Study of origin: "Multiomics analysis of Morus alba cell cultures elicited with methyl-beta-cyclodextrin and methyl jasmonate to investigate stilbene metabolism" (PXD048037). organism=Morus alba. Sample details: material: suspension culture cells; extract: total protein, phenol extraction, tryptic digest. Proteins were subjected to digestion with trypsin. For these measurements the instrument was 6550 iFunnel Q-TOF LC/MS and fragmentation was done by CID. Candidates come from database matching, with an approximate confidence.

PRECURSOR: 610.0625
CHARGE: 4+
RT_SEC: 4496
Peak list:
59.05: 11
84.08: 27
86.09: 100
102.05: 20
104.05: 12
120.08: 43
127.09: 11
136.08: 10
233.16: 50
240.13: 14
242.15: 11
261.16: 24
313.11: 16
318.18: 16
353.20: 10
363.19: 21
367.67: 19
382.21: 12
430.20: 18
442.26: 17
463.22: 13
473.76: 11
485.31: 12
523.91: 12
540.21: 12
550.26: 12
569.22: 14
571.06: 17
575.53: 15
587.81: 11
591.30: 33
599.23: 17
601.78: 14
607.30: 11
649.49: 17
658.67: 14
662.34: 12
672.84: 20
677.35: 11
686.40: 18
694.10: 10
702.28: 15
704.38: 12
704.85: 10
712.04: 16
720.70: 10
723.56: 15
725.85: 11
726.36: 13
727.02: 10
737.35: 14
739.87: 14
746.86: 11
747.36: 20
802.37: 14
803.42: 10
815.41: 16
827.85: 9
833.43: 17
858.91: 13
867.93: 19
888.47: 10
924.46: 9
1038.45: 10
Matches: {"FLADGSAK(+43.01)YTHSLGLELDLSEK": "35%", "another sequence or form": "65%"}
Observed mass: 2436.221 Da
Assignments: imm(L/I) at 86.09, a2 at 233.16, imm(F) at 120.08, y5 at 591.30, b2 at 261.16, y3 at 363.19, imm(E) at 102.05, b8 at 833.43, b8-H2O at 815.41, b14-H2O²⁺ at 737.35, b16-NH3²⁺ at 858.91, y20³⁺ at 726.36, y6 at 704.38, y12-NH3²⁺ at 662.34, y8²⁺ at 473.76, imm(Y) at 136.08, y15²⁺ at 888.47